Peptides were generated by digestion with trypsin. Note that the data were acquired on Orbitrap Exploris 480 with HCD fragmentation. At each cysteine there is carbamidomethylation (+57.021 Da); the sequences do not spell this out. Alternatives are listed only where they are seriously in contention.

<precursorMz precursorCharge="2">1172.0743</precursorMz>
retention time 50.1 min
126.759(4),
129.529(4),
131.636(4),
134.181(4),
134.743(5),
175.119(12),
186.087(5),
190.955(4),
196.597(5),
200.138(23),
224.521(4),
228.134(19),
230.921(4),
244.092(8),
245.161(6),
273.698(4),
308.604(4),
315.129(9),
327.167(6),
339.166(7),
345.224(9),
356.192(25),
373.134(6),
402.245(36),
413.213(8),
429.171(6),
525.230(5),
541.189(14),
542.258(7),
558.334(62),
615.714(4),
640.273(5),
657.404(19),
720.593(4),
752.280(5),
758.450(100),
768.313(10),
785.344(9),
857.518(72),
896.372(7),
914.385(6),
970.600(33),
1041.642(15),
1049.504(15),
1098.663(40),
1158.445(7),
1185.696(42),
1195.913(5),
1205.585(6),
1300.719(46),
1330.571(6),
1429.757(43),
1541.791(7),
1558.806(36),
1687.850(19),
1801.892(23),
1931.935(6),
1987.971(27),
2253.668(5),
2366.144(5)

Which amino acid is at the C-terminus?
Arginine, written R.

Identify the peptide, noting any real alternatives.
1. NLQGENEEEDSGAIVTVK[+27.9949]GGLR	90%

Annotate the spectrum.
{"175.12": "y1", "186.09": "internal QG", "200.14": "a2", "228.13": "b2", "244.09": "internal EN", "315.13": "internal QGE", "339.17": "b3-NH3", "345.22": "y3", "356.19": "b3", "373.13": "internal ENE", "402.25": "y4", "413.21": "b4", "429.17": "internal QGEN", "525.23": "b5-NH3", "542.26": "b5", "558.33": "y5", "657.40": "y6", "758.45": "y7", "768.31": "b7-NH3", "785.34": "b7", "857.52": "y8", "896.37": "b8-H2O", "914.39": "b8", "970.60": "y9", "1041.64": "y10", "1049.50": "y20-H2O²⁺", "1098.66": "y11", "1158.45": "b10", "1185.70": "y12", "1300.72": "y13", "1429.76": "y14", "1541.79": "y15-NH3", "1558.81": "y15", "1687.85": "y16", "1801.89": "y17", "1987.97": "y19"}

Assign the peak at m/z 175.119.
Ion y1 is the peak at m/z 175.119: the last residue (R), charge 1+.

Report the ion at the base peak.
Assignment for m/z 758.450: y7, i.e. the last 7 residues (TVKGGLR), charge 1+.

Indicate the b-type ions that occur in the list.
b2, b3, b4, b5, b7, b8 and b10.